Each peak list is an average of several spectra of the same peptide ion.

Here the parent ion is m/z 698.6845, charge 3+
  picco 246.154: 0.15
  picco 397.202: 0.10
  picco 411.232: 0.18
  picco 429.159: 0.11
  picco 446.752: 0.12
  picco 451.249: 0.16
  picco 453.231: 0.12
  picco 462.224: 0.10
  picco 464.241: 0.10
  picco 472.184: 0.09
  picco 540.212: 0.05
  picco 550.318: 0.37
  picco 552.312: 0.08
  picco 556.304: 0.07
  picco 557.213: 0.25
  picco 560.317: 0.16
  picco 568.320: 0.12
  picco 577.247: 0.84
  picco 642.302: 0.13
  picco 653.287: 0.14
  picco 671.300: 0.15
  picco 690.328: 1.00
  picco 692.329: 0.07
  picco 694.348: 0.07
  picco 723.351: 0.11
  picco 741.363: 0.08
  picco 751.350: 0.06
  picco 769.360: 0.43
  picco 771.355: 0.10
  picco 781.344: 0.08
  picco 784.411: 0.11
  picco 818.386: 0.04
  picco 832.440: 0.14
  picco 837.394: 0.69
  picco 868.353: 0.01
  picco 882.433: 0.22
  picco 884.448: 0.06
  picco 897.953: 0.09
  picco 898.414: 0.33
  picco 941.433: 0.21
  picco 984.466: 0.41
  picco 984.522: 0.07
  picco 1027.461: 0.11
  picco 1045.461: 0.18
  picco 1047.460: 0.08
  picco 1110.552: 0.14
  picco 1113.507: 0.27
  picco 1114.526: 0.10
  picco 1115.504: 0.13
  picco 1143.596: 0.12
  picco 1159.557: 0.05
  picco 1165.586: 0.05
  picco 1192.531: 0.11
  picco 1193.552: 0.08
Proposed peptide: VIPDTDAGLVEFFLDTDAR, near certain, 99%
Formula: C94H144N22O32
Stretches of unproven order: V1-I2, P3-G8, T16-D17, A18-R19
Peak labels:
  picco 246.154: 0.15 y2
  picco 397.202: 0.10 unknown
  picco 411.232: 0.18 unknown
  picco 429.159: 0.11 int PDTD
  picco 446.752: 0.12 unknown
  picco 451.249: 0.16 unknown
  picco 453.231: 0.12 unknown
  picco 462.224: 0.10 y4
  picco 464.241: 0.10 unknown
  picco 472.184: 0.09 unknown
  picco 540.212: 0.05 unknown
  picco 550.318: 0.37 unknown
  picco 552.312: 0.08 unknown
  picco 556.304: 0.07 unknown
  picco 557.213: 0.25 int PDTDAG
  picco 560.317: 0.16 unknown
  picco 568.320: 0.12 unknown
  picco 577.247: 0.84 y5
  picco 642.302: 0.13 unknown
  picco 653.287: 0.14 unknown
  picco 671.300: 0.15 unknown
  picco 690.328: 1.00 y6
  picco 692.329: 0.07 unknown
  picco 694.348: 0.07 unknown
  picco 723.351: 0.11 unknown
  picco 741.363: 0.08 a8
  picco 751.350: 0.06 b8-H2O
  picco 769.360: 0.43 b8
  picco 771.355: 0.10 unknown
  picco 781.344: 0.08 unknown
  picco 784.411: 0.11 unknown
  picco 818.386: 0.04 unknown
  picco 832.440: 0.14 unknown
  picco 837.394: 0.69 y7
  picco 868.353: 0.01 unknown
  picco 882.433: 0.22 b9
  picco 884.448: 0.06 unknown
  picco 897.953: 0.09 unknown
  picco 898.414: 0.33 unknown
  picco 941.433: 0.21 y17++
  picco 984.466: 0.41 y8
  picco 984.522: 0.07 unknown
  picco 1027.461: 0.11 unknown
  picco 1045.461: 0.18 unknown
  picco 1047.460: 0.08 unknown
  picco 1110.552: 0.14 b11
  picco 1113.507: 0.27 y9
  picco 1114.526: 0.10 y9 isotope
  picco 1115.504: 0.13 unknown
  picco 1143.596: 0.12 unknown
  picco 1159.557: 0.05 unknown
  picco 1165.586: 0.05 unknown
  picco 1192.531: 0.11 unknown
  picco 1193.552: 0.08 unknown

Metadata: organism=Zea mays. Fragmented by CID.